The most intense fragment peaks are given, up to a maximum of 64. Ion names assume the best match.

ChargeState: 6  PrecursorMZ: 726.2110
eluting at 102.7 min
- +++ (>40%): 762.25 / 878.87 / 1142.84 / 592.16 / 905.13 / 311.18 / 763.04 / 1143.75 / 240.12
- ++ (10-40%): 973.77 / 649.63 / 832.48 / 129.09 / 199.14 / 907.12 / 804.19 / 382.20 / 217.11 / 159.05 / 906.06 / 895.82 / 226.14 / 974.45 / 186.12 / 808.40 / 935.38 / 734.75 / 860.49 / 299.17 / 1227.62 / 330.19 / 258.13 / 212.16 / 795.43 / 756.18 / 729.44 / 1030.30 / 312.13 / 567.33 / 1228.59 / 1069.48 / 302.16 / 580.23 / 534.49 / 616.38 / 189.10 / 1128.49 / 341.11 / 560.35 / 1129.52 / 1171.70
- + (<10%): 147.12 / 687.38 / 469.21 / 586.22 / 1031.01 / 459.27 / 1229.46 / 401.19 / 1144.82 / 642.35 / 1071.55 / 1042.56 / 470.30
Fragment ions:
459.27	y(4)
560.35	y(5)
534.49	y(9)²⁺
592.16	y(10)²⁺
649.63	y(11)²⁺
905.13	y(16)²⁺
973.77	y(17)²⁺
1030.30	y(18)²⁺
1142.84	y(20)²⁺
762.25	y(20)³⁺
795.43	y(21)³⁺
895.82	y(24)³⁺
1071.55	y(28)³⁺
258.13	b(2)
616.38	b(6)
729.44	b(7)
240.12	b(2)-H2O
311.18	b(3)-H2O
382.20	b(4)-H2O
469.21	b(5)-H2O
1227.62	y(22)²⁺ or b(33)³⁺
ID: EQAASELIGQLYDHITEAVPQLHGEVLLDDRTHLTIGNR, fairly confident, 90%
PTMs: none
Chemical formula: C189H303N55O63
Matched intensity: 44%
Cleavages seen: 15 of 38
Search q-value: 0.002
From protein: Probable proline--tRNA ligase, mitochondrial (PARS2, Q7L3T8)
Protein positions: 383-421
Protein's organism: Homo sapiens
Precursor neutral mass: 4351.222 Da

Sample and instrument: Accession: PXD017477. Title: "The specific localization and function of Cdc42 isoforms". Sample species: Homo sapiens. Recorded for this sample: strain: HEK; material: cell lysate; extract: GFP-Trap immunoprecipitation, on-bead trypsin/LysC digest; time: 2 days after transfection. Cleavage enzyme: trypsin. Tandem mass spectra were obtained on Orbitrap Fusion by means of HCD fragmentation. The fragment scans are low resolution (about ±0.5 m/z).